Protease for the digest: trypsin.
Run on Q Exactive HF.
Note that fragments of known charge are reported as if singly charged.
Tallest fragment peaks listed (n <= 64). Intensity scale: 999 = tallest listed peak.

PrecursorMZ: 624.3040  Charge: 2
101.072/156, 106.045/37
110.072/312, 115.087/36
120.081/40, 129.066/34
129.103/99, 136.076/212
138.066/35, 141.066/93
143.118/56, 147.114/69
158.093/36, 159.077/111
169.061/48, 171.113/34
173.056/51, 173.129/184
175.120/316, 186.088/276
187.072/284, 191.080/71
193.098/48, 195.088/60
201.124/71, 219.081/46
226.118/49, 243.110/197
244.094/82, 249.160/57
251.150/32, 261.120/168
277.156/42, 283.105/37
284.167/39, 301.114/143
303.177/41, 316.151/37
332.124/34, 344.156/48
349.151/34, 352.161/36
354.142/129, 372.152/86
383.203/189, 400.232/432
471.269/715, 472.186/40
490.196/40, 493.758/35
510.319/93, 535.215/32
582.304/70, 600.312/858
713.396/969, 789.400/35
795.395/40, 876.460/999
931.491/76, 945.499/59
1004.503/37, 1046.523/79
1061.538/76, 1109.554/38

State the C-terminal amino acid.
Residue: arginine (R).

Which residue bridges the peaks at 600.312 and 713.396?
Observed difference: 113.084. Matching residue: leucine or isoleucine (L/I). Residue mass: 113.084.

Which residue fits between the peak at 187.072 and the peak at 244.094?
A gap of 57.022 fits glycine (G), residue mass 57.021.

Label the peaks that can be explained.
175.120 = y(1) +R | 303.177 = y(2) +Q | 400.232 = y(3) +P | 471.269 = y(4) +A | 600.312 = y(5) +E | 713.396 = y(6) +L | 876.460 = y(7) +Y | 1061.538 = y(9) +GQ | 187.072 = b(2) +AD | 244.094 = b(3) +G | 372.152 = b(4) +Q | 535.215 = b(5) +Y | 158.093 = y(1)-NH3 | 383.203 = y(3)-NH3 | 582.304 = y(5)-H2O | 493.758 = y(8)-H2O²⁺ | 169.061 = b(2)-H2O | 354.142 = b(4)-H2O | 159.077 = a(2) | 344.156 = a(4) | 173.056 = internal DG | 186.088 = internal GQ | 226.118 = internal PQ | 249.160 = internal YL-CO | 277.156 = internal YL | 301.114 = internal DGQ | 349.151 = internal GQY | 101.072 = imm(Q) | 136.076 = imm(Y)

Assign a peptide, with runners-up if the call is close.
1) ADGQYLEAPQR 99%

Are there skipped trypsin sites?
Zero missed sites.

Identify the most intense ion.
m/z 876.460 corresponds to y(7), i.e. the last 7 residues (YLEAPQR), charge 1+.

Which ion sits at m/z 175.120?
m/z 175.120 is due to y(1), that is, the last residue (R), charge 1+.

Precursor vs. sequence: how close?
Error -0.6 ppm vs. calculated m/z 624.3044.